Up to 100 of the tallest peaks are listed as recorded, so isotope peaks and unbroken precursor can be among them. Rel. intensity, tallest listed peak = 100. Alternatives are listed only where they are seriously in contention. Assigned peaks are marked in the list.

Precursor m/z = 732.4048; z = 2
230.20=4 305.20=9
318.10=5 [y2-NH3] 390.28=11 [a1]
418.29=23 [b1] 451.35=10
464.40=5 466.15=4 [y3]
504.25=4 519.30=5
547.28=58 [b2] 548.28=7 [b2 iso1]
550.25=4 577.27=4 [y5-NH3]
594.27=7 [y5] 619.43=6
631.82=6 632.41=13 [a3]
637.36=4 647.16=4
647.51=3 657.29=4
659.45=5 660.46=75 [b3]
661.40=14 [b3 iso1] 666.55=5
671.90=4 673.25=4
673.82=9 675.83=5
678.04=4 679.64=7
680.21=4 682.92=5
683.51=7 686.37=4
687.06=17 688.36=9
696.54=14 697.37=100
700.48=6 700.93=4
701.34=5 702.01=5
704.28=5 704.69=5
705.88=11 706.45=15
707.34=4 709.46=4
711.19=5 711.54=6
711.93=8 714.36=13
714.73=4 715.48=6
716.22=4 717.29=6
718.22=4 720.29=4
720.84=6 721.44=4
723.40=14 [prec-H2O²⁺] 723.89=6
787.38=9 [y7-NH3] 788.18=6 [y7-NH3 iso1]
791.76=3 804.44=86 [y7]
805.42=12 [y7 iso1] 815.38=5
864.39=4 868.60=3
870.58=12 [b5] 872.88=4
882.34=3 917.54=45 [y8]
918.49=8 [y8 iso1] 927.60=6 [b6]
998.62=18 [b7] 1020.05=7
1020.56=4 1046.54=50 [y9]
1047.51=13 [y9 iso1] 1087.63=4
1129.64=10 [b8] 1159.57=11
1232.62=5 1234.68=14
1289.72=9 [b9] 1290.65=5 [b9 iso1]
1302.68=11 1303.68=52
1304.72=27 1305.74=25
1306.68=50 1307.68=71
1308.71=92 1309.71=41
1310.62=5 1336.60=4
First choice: [TMTpro]-LEIPLGAMC[Carbamidomethyl]R
Match confidence: 0.99
Modifications: a TMTpro tag on the N-terminus and carbamidomethylation on C9
Elemental formula: C57[13C]7H111N15[15N]2O17S2
Error: -0.7 ppm
Matched intensity: 38%
Bond coverage: 8 of 9
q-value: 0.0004
Order not fixed by the main ion series: P4-L5

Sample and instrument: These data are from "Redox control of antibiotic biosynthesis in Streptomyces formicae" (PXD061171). The sample originates from Streptomyces formicae. Recorded for this sample: material: whole-cell biomass; medium: SFM agar; time: 5 days growth. The enzyme used for digestion was trypsin. Precursors were fragmented using CID; instrument: Orbitrap Eclipse. Expect fragment mass errors of up to 0.5 m/z.